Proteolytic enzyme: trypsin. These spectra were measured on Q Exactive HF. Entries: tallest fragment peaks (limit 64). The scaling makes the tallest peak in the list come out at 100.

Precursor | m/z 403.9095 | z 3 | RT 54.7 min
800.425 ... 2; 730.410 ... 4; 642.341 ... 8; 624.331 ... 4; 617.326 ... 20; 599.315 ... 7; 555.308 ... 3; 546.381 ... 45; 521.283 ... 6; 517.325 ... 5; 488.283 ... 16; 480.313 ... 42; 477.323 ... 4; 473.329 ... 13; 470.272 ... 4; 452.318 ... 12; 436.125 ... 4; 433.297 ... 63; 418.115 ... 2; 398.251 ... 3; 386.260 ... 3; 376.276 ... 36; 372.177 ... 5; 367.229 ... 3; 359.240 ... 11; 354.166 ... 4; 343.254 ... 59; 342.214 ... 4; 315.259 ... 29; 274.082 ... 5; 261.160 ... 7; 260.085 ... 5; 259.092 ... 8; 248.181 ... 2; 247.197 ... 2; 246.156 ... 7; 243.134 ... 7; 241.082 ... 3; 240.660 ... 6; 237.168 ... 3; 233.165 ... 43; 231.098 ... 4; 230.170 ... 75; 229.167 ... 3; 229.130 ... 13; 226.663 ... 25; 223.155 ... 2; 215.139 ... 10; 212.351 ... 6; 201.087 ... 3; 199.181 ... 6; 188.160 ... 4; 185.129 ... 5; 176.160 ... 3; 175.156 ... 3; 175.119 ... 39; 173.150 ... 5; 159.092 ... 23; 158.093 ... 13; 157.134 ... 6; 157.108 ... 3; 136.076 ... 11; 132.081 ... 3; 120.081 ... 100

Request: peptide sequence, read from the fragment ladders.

The precursor appears at m/z 403.9095 with charge 3+; its neutral mass is 1208.707 Da.

For the y series, read from the C-terminus and start from water plus a proton (19.018):
y1 175.119: +156.101 = R
y2 246.156: +71.037 = A
y3 359.240: +113.084 = L/I
y4 488.283: +129.043 = E
y5 617.326: +129.043 = E
y6 730.410: +113.084 = L/I
Beyond the last y ion, up to the whole peptide (MH+): 479.30 = possibly H + L/I, after taking off the terminal +229.16

Series: b; read from: N-terminus; start: a proton (1.007):
b1 343.254: +342.247 = L/I with the terminal +229.16
b2 480.313: +137.059 = H

Match = (tmt)-IHLEELAR, mass (calc.) = 1208.708 Da. Caveat: nothing in these steps tells L from I.

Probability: 99%
Matched peaks: 175.119: y_1 +R, 246.156: y_2 +A, 359.240: y_3 +L, 488.283: y_4 +E, 617.326: y_5 +E, 730.410: y_6 +L, 343.254: b_1 +(tmt)-I, 480.313: b_2 +H, 240.660: b_2++, 157.108: y_1-H2O, 158.093: y_1-NH3, 229.130: y_2-NH3, 342.214: y_3-NH3, 470.272: y_4-H2O, 599.315: y_5-H2O, 315.259: a_1, 452.318: a_2, 354.166: int(LEE-H2O), 372.177: int(LEE), 230.170: cleaved tag